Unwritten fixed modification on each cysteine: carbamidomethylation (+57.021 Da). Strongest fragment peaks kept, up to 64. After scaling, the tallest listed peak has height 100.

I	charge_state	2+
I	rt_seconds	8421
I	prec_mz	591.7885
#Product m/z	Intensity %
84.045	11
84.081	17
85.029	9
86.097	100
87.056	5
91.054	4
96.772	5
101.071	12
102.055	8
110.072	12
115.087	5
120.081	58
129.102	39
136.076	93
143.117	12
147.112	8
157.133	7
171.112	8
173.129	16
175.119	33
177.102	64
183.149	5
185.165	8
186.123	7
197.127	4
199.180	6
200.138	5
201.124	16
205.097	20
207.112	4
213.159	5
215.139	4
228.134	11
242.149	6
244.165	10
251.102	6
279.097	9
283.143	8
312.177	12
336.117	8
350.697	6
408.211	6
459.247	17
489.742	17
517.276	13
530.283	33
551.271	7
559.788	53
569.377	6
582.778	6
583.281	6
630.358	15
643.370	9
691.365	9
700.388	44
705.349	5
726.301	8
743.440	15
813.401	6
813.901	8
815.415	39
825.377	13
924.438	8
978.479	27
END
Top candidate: GFYDGLAFHR - 99%
Modified residues: none
Elemental formula: C56H75N15O14
Error: +0.6 ppm
Explained intensity: 62%
Bonds covered: 8 of 9
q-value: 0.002
Neutral mass: 1181.562 Da
Labelled peaks: immonium L/I = 86.097, immonium H = 110.072, immonium F = 120.081, immonium Y = 136.076, int GL-CO = 143.117, int GL = 171.112, y1 = 175.119, a2 = 177.102, b2 = 205.097, int GLA = 242.149, int YD-CO = 251.102, int YD = 279.097, y2 = 312.177, int YDG = 336.117, y6++ = 350.697, y7++ = 408.211, y3 = 459.247, y8++ = 489.742, y4 = 530.283, parent-H2O++ = 582.778, parent-H2O++ 13C = 583.281, y5 = 643.370, y6 = 700.388, y7 = 815.415, y8 = 978.479

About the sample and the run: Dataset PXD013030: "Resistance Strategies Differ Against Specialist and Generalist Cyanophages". Experimental condition: organism: Synechococcus; treatment: cyanophage infection. Peptides were produced with trypsin as the protease. For these measurements the instrument was Q Exactive and fragmentation was done by HCD.